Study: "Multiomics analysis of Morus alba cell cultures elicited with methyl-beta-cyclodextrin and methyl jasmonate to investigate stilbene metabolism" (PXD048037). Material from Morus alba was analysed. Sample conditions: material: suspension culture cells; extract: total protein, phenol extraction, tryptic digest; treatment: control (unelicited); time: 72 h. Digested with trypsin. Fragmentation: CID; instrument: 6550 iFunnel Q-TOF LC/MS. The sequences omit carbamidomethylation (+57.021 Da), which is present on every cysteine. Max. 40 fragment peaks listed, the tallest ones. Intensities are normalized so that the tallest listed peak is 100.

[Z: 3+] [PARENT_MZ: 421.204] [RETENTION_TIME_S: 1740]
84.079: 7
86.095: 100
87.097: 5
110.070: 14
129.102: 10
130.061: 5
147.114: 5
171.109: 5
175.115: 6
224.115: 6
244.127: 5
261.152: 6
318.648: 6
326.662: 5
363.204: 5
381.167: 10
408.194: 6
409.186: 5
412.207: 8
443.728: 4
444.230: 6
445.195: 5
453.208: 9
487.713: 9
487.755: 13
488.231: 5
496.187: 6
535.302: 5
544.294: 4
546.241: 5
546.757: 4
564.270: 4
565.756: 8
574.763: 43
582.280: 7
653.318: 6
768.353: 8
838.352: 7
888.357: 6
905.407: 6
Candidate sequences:
- LGWHDAGTYNK [0.99]
Modifications: none; Calculated mass: 1260.5887 Da; Matched intensity: 66%; Source protein: L-ascorbate peroxidase (L484_013363, W9QYX9); Location: 107-117
Peaks accounted for:
- 86.10: L/I immonium
- 87.10: L/I immonium 13C
- 110.07: H immonium
- 129.10: y1-H2O
- 147.11: y1
- 244.13: y2-NH3
- 261.15: y2
- 318.65: y6-NH3++
- 381.17: internal GWH
- 453.21: y8++
- 546.24: y9++
- 564.27: y5-H2O
- 565.76: y10-H2O++
- 574.76: y10++
- 582.28: y5
- 653.32: y6
- 768.35: y7
- 905.41: y8